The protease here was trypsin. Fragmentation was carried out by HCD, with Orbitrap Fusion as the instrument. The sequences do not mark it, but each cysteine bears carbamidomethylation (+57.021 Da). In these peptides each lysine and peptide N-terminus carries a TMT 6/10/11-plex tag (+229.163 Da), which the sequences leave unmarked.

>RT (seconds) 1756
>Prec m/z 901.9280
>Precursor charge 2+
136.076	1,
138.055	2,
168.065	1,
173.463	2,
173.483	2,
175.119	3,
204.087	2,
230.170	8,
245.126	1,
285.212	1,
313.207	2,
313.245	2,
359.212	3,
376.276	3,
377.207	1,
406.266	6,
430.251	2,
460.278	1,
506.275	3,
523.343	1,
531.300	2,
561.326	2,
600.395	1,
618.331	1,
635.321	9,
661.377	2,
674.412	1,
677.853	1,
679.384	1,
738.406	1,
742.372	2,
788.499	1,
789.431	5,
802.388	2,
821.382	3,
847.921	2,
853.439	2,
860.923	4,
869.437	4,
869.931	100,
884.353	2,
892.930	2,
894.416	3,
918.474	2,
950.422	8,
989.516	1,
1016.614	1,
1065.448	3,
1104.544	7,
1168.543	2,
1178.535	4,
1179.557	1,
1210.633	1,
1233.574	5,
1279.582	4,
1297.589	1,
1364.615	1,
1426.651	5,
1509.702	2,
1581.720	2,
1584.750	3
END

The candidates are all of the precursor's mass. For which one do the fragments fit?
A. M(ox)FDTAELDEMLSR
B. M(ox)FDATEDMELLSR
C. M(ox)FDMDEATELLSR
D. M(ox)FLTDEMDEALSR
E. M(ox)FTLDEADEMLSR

E fits best. Matching the b and y ions to the spectrum gives 8 for A, 4 for B, 6 for C, 9 for D and 14 for E.

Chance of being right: 99%
Ion assignments:
- y1, 175.119
- y4, 506.275
- y5, 635.321
- y7, 821.382
- y8, 950.422
- y9, 1065.448
- y10, 1178.535
- y11, 1279.582
- y12, 1426.651
- b1, 377.207
- b4, 738.406
- b5, 853.439
- b8, 1168.543
- b9, 1297.589
- y2-NH3, 245.126
- b2-CH4SO, 460.278
- b3-CH4SO, 561.326
- b4-CH4SO, 674.412
- b5-CH4SO, 789.431
- b6-CH4SO, 918.474
- b7-CH4SO, 989.516
- b8-CH4SO, 1104.544
- b10-CH4SO, 1364.615
- parent-CH4SO++, 869.931
- parent-H2O++, 892.930
- cleaved tag, 230.170